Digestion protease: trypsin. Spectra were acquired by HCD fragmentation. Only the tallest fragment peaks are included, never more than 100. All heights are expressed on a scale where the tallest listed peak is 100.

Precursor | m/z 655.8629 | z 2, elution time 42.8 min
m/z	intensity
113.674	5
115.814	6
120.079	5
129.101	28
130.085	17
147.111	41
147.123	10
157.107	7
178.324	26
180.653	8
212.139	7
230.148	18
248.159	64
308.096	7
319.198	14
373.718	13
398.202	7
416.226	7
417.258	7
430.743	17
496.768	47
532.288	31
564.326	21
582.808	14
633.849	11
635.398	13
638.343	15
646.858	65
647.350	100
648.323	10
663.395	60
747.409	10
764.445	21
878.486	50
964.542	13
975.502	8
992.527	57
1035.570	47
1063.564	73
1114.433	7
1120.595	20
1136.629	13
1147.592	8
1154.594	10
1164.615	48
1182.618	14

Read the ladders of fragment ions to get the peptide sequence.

The neutral mass calculated from the precursor m/z 655.8629 and charge 2+ is 1309.711 Da.

The y series goes from the C-terminus, and its starting value is water plus a proton (19.018):
y1 147.111: +128.093 = K
y2 248.159: +101.048 = T
y3 319.198: +71.039 = A
y(n) 648.323: +329.125 = an open gap
y(n) 747.409: +99.086 = V
Last y ion to MH+: 563.31 = an open gap

The b-ion series, read from the N-terminus, with a start of 1.007 (one proton):
b(n) 417.258: +416.251 = an open gap
b(n) 564.326: +147.068 = F
b(n) 663.395: +99.069 = V
b(n) 764.445: +101.050 = T
b(n) 878.486: +114.041 = N
b(n) 992.527: +114.041 = N
b(n) 1063.564: +71.037 = A
b(n) 1164.615: +101.051 = T
MH+ - H2O - last b ion: 128.09 = K

From these steps alone: <gap 416.251>FVTNNATK.

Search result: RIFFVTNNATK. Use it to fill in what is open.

RIF accounts for the 416.251 gap (calc. 416.254).
Calculated mass 1309.714 Da; observed 1309.711 Da.

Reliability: near certain
Peak assignments:
147.111  y1
248.159  y2
319.198  y3
648.323  y6
747.409  y7
417.258  b3
564.326  b4
663.395  b5
764.445  b6
878.486  b7
992.527  b8
496.768  b8 2+
1063.564  b9
532.288  b9 2+
1164.615  b10
582.808  b10 2+
129.101  y1-H2O
130.085  y1-NH3
230.148  y2-H2O
373.718  b6-H2O 2+
430.743  b7-H2O 2+
975.502  b8-NH3
1147.592  b10-NH3
635.398  a5
1035.570  a9
646.858  prec-H2O 2+
647.350  prec-NH3 2+
120.079  immonium F